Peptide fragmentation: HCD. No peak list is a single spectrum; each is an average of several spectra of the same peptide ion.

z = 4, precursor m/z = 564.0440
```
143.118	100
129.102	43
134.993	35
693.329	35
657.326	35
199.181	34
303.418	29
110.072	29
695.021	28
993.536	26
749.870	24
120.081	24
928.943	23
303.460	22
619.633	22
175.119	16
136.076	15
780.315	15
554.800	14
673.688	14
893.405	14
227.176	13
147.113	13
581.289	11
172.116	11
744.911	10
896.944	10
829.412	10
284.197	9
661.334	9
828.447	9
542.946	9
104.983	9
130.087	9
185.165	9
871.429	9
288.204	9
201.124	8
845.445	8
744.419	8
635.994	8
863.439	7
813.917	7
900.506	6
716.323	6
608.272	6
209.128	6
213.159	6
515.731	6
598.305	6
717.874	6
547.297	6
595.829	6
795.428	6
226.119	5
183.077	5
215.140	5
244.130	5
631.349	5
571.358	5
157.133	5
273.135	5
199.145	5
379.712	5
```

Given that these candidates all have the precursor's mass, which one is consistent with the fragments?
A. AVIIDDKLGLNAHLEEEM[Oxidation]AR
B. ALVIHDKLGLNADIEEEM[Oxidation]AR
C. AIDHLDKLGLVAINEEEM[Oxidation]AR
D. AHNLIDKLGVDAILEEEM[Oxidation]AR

The answer is A, AVIIDDKLGLNAHLEEEM[Oxidation]AR.

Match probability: 99%
Peak labels: 110.072 H immonium, 143.118 a2, 175.119 y1, 185.165 internal-VI-28, 199.181 internal-II-28, 213.159 internal-VI, 227.176 internal-II, 244.130 internal-DK, 284.197 b3, 515.731 y8^2, 542.946 y14^3, 581.289 y15^3, 608.272 y10^2, 619.633 y16^3, 657.326 y17^3, 661.334 y12-64^2, 693.329 y12^2, 695.021 y18^3, 716.323 y6-64, 717.874 y13-64^2, 749.870 y13^2, 780.315 y6, 813.917 y14^2, 829.412 y7-64, 871.429 y15^2, 893.405 y7, 896.944 y16-64^2, 928.943 y16^2